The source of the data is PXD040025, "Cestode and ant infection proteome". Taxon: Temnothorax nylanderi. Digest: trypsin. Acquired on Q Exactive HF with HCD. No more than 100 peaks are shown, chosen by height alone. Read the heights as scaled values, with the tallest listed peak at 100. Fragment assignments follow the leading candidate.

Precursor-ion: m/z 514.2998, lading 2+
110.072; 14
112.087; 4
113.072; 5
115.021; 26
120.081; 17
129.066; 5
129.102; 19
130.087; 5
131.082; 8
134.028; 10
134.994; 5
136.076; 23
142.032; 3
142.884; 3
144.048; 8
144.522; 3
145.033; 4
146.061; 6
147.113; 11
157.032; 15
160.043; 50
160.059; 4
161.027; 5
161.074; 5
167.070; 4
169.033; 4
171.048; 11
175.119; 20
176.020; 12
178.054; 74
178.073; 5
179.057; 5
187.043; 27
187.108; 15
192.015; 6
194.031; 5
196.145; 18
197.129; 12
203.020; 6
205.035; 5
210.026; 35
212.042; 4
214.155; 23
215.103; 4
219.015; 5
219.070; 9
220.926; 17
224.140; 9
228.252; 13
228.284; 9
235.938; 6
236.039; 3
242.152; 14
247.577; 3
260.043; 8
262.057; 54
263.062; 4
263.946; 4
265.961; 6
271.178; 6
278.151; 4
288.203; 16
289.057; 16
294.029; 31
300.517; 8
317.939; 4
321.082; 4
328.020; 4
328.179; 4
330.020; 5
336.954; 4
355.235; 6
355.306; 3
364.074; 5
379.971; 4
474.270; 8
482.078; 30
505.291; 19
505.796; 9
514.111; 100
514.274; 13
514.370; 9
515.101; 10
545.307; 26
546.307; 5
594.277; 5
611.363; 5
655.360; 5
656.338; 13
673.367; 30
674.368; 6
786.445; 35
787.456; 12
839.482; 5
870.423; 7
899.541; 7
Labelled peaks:
y7	786.445
y6	673.367
y5	545.307
a2	214.155
y1	175.119
precursor-H2O++	505.291
y2	288.203
b2	242.152
y6-NH3	656.338
precursor-H2O++ iso1	505.796
b2-H2O	224.140
y4	474.270
y8	899.541
y6 iso1	674.368
y2-NH3	271.178
b3	355.235
b6	611.363
y5 iso1	546.307
y6-H2O	655.360
R-NH3 immonium	112.087
y6-H2O++	328.179
Proposed sequence: QLLQAGELR (99%)
Modifications: none; Elemental formula: C44H78N14O14; Mass error: +2.8 ppm; Explained intensity: 23%; Bonds covered: 8 of 8